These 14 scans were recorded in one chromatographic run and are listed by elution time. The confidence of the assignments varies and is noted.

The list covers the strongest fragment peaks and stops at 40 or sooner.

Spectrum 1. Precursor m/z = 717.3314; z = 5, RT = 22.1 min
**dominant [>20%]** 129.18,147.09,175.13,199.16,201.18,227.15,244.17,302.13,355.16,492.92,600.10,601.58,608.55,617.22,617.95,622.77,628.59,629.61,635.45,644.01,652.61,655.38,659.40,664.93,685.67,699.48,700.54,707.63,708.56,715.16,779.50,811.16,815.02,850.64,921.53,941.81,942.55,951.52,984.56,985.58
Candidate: KEGEEEKPAEATEEAAPEQEAASGEPPKEEEGAK via the M+1 peak, probability 90%
Modifications: none | Calculated mass: 3580.6177 Da | Intensity explained: 26% | Species: Exaiptasia diaphana
Fragment assignments:
y1+ 147.09
y9+ 984.56
y18++ 941.81
y18+++ 628.59
b14++ 779.50
b15++ 815.02
b16++ 850.64
y9+ M+1 985.58

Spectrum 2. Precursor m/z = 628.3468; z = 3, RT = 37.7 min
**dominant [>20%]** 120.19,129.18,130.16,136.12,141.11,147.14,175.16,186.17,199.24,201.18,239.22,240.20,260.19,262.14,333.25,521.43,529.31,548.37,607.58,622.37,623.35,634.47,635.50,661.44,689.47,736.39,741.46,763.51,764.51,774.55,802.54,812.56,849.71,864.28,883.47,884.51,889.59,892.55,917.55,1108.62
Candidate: VRPPALEETDLLKDGTK via the M+1 peak, probability 99%
Modifications: none | Calculated mass: 1881.0207 Da | Intensity explained: 30% | Species: Exaiptasia diaphana
Fragment assignments:
y1+ 147.14
y5+ 548.37
y6+ 661.44
y7+ 774.55
y8+ 889.59
b5+ 521.43
b6+ 634.47
b7+ 763.51
b8+ 892.55
b10+ 1108.62
parent-H2O+++ 622.37
b6+ M+1 635.50
b7+ M+1 764.51

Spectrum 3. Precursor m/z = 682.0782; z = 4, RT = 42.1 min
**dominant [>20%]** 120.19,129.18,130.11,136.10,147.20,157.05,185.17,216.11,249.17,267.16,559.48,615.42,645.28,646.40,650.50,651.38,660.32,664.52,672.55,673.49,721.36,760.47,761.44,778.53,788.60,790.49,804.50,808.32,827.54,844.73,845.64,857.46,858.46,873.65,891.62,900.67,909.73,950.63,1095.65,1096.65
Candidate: SPDDETYVEISKENPEIQDM[Oxidation]IKK via the M+1 peak, probability 99%
Modifications: oxidation on M20 | Calculated mass: 2723.2848 Da | Intensity explained: 41% | Species: Exaiptasia diaphana
Fragment assignments:
y1+ 147.20
y5+ 650.50
y6+ 778.53
y7+ 891.62
y9++ 559.48
y13++ 788.60
y15++ 909.73
b2+ 185.17
b6+ 645.28
b7+ 808.32
b14++ 804.50
b19++ 1095.65
y1-H2O+ 129.18
a2+ 157.05
imm. Y 136.10

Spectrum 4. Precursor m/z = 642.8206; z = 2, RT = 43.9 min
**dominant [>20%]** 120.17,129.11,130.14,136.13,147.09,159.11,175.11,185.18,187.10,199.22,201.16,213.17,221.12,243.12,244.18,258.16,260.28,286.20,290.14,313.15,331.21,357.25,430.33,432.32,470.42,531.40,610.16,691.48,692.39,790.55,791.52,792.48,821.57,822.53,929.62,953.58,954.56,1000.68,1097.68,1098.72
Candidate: DAGSYVC[Carbamidomethyl]TGLIK via the M+1 peak, probability 99%
Modifications: carbamidomethylation on C7 | Calculated mass: 1282.6227 Da | Intensity explained: 60% | Species: Exaiptasia diaphana
Fragment assignments:
y1+ 147.09
y2+ 260.28
y4+ 430.33
y5+ 531.40
y6+ 691.48
y7+ 790.55
y8+ 953.58
y10+ 1097.68
b2+ 187.10
b3+ 244.18
b4+ 331.21
y1-H2O+ 129.11
b4-H2O+ 313.15
a2+ 159.11
imm. Y 136.13
y6+ M+1 692.39
y7+ M+1 791.52
y8+ M+1 954.56
y10+ M+1 1098.72

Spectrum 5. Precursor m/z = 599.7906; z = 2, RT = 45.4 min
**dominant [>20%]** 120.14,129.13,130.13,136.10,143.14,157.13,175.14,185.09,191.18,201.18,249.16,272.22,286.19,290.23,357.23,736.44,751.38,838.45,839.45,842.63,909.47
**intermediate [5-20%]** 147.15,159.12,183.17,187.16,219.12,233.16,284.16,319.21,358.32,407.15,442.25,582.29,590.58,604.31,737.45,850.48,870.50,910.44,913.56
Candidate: AAFASFD[Carbamidomethyl]IDGK, probability 60% or AAFASFDID[Carbamidomethyl]GK, probability 10% or anything else, probability 30%
Fragment assignments under the best match:
y1+ 147.15
y3+ 319.21
y5+ 604.31
y6+ 751.38
y7+ 838.45
y8+ 909.47
b2+ 143.14
b3+ 290.23
y1-H2O+ 129.13
y2-NH3+ 187.16
b3-H2O+ 272.22
imm. F 120.14
y7+ M+1 839.45
y8+ M+1 910.44

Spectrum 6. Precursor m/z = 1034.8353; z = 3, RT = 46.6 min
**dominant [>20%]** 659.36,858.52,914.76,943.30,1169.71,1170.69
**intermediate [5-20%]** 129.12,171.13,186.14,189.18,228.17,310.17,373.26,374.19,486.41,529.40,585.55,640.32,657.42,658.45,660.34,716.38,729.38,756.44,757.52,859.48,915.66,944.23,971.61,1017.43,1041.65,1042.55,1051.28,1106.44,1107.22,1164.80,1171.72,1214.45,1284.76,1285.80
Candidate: STGQETAVVQTDGPPDAYDPTITVERPEK via the M+1 peak, probability 99%
Modifications: none | Calculated mass: 3100.4837 Da | Intensity explained: 74%
Fragment assignments:
y3+ 373.26
y4+ 529.40
y5+ 658.45
y6+ 757.52
y7+ 858.52
y8+ 971.61
y8++ 486.41
y10+ 1169.71
y10++ 585.55
y11+ 1284.76
y16++ 914.76
y17++ 943.30
y19++ 1051.28
y21++ 1164.80
y22++ 1214.45
b2+ 189.18
y1-H2O+ 129.12
y5-H2O+ 640.32
b2-H2O+ 171.13
b3-H2O+ 228.17
b7-H2O+ 657.42
b8-H2O+ 756.44
y7+ M+1 859.48
y10+ M+1 1170.69
y11+ M+1 1285.80

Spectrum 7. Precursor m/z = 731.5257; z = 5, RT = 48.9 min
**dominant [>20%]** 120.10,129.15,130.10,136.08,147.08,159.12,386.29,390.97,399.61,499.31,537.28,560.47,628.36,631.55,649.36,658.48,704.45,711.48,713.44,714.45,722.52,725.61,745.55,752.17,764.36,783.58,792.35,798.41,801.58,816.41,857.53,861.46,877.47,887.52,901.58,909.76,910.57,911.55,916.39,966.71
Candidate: RGGDIETSANAFSNDWISTKPTQDC[Carbamidomethyl]HGGDDWSK via the M+1 peak, probability 90%
Modifications: carbamidomethylation on C25 | Calculated mass: 3651.5921 Da | Intensity explained: 42% | Species: Exaiptasia diaphana
Fragment assignments:
y1+ 147.08
y7+ 764.36
y17++ 966.71
b3++ 136.08
b4+ 386.29
b5+ 499.31
b6+ 628.36
b8+ 816.41
b9+ 887.52
b16++ 861.46
b8-H2O+ 798.41
a1+ or y1-H2O+ 129.15
imm. F 120.10
imm. W 159.12

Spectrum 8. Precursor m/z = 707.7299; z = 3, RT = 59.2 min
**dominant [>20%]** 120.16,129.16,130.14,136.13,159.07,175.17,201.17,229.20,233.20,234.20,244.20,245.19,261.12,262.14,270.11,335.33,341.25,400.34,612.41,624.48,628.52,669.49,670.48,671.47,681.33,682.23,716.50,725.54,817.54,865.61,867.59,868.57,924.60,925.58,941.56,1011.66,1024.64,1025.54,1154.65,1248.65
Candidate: KD[Carbamidomethyl]VLVITGGAWGPTPAAAALR, probability 25% or [Carbamidomethyl]-KDVLVITGGAWGPTPAAAALR, probability 10% or anything else, probability 65%
Fragment assignments under the best match:
y1+ 175.17
y7+ 669.49
y7++ 335.33
y9+ 867.59
y10+ 924.60
b3+ 400.34
b5+ 612.41
b6+ 725.54
b10+ 1011.66
y3-H2O+ 341.25
b8-H2O+ 865.61
imm. W 159.07
y7+ M+1 670.48
y9+ M+1 868.57
y10+ M+1 925.58

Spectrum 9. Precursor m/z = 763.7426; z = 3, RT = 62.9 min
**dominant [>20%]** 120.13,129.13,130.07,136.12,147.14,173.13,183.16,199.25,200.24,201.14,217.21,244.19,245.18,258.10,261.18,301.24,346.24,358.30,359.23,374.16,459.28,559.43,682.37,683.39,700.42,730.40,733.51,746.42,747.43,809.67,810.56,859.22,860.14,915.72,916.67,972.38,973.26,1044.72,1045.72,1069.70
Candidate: TPFLLVGTQVDLRDDAGTLEK via the M+1 peak, probability 99%
Modifications: none | Calculated mass: 2287.2060 Da | Intensity explained: 47% | Species: Exaiptasia diaphana
Fragment assignments:
y1+ 147.14
y7+ 733.51
y10++ 559.43
y13++ 730.40
y15++ 809.67
y16++ 859.22
y17++ 915.72
y18++ 972.38
y19++ 1045.72
b2+ 199.25
b3+ 346.24
b4+ 459.28
y1-H2O+ 129.13
y2-H2O+ 258.10
imm. F 120.13

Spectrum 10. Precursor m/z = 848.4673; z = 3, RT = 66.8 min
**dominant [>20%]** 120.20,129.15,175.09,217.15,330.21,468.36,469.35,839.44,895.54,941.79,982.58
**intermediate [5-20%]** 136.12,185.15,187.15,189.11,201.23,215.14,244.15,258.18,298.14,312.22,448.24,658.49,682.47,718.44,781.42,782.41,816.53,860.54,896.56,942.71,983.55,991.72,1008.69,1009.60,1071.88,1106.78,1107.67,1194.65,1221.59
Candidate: KPGDLGVDISPNIEVLNVVDPPVR via the M+1 peak, probability 90%
Modifications: none | Calculated mass: 2541.3803 Da | Intensity explained: 39% | Species: Exaiptasia diaphana
Fragment assignments:
y1+ 175.09
y4+ 468.36
y6+ 682.47
y7+ 781.42
y9+ 1008.69
y10+ 1107.67
b8+ 782.41
b10+ 982.58
b14++ 718.44
b9++ or y8++ 448.24
y8+ or b9+ 895.54
y4+ M+1 469.35
b10+ M+1 983.55

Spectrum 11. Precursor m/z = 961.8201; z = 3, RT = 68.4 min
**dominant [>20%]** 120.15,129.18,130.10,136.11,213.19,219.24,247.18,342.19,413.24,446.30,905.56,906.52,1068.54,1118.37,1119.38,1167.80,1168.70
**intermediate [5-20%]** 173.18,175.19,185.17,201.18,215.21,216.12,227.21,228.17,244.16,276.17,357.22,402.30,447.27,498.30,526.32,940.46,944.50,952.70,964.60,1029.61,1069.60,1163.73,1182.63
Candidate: FVSSQVPDEALAEAEKLYPFNTPTTK via the M+1 peak, probability 90%
Modifications: none | Calculated mass: 2881.4386 Da | Intensity explained: 51% | Species: Exaiptasia diaphana
Fragment assignments:
y3++ 175.19
y4+ 446.30
y8+ 905.56
y9+ 1068.54
y20++ 1118.37
y21++ 1167.80
b2+ 247.18
y1-H2O+ 129.18
y10-H2O+ 1163.73
a2+ 219.24
imm. F 120.15
imm. Y 136.11
y4+ M+1 447.27
y8+ M+1 906.52

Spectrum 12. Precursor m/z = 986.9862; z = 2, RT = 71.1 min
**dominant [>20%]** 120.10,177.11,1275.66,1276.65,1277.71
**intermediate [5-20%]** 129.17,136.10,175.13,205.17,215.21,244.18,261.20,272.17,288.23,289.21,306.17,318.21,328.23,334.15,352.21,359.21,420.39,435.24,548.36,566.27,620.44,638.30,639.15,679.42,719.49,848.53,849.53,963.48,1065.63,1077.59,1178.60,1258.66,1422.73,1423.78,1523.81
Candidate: GFIMTFPTNDEVNFALR via the M+1 peak, probability 99%
Modifications: none | Calculated mass: 1970.9560 Da | Intensity explained: 68% | Species: Exaiptasia diaphana
Fragment assignments:
y1+ 175.13
y2+ 288.23
y3+ 359.21
y5+ 620.44
y6+ 719.49
y7+ 848.53
y8+ 963.48
y9+ 1077.59
y10+ 1178.60
y11+ 1275.66
y11++ 638.30
y12+ 1422.73
y13+ 1523.81
b2+ 205.17
b3+ 318.21
y11-NH3+ 1258.66
b6-H2O+ 679.42
a2+ 177.11
imm. F 120.10
y7+ M+1 849.53
y11+ M+1 1276.65
y12+ M+1 1423.78

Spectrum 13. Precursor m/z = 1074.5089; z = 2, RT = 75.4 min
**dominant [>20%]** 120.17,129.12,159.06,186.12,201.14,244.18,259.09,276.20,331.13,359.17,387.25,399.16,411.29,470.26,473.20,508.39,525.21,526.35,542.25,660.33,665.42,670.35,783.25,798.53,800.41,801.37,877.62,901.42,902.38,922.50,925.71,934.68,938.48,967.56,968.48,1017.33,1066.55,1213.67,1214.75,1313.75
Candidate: FQDDQNSVFVFDNLFSPK via the M+1 peak, probability 90%
Modifications: none | Calculated mass: 2146.0007 Da | Intensity explained: 31% | Species: Exaiptasia diaphana
Fragment assignments:
y2+ 244.18
y3+ 331.13
y8+ 967.56
y9+ 1066.55
y10+ 1213.67
b2+ 276.20
y1-H2O+ 129.12
b2-NH3+ 259.09
y8+ M+1 968.48
y10+ M+1 1214.75

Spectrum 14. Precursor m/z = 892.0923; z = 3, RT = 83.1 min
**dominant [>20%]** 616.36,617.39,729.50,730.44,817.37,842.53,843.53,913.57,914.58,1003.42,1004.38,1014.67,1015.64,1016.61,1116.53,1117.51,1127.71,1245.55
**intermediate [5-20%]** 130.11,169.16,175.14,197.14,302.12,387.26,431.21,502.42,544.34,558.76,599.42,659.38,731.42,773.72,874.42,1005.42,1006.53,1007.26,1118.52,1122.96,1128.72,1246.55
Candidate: HYDQDASGEIEGDEITALLNDVLR via the M+1 peak, probability 99%
Modifications: none | Calculated mass: 2672.2566 Da | Intensity explained: 79% | Species: Exaiptasia diaphana
Fragment assignments:
y1+ 175.14
y3+ 387.26
y5+ 616.36
y6+ 729.50
y7+ 842.53
y8+ 913.57
y9+ 1014.67
y10+ 1127.71
b4+ 544.34
b5+ 659.38
b7+ 817.37
b8+ 874.42
b9+ 1003.42
b10+ 1116.53
b10++ 558.76
b11+ 1245.55
b14++ 773.72
y5-NH3+ 599.42
y4+ or b9++ 502.42
y5+ M+1 617.39
y7+ M+1 843.53
y8+ M+1 914.58
b9+ M+1 1004.38
y9+ M+1 1015.64
b10+ M+1 1117.51
y10+ M+1 1128.72
b11+ M+1 1246.55

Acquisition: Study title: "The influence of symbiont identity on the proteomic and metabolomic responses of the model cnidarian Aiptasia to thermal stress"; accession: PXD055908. Species: Exaiptasia diaphana. Protease for the digest: trypsin. Recorded with HCD fragmentation (instrument: Orbitrap Fusion Lumos). Fragment masses are of low resolution, good to about 0.5 m/z.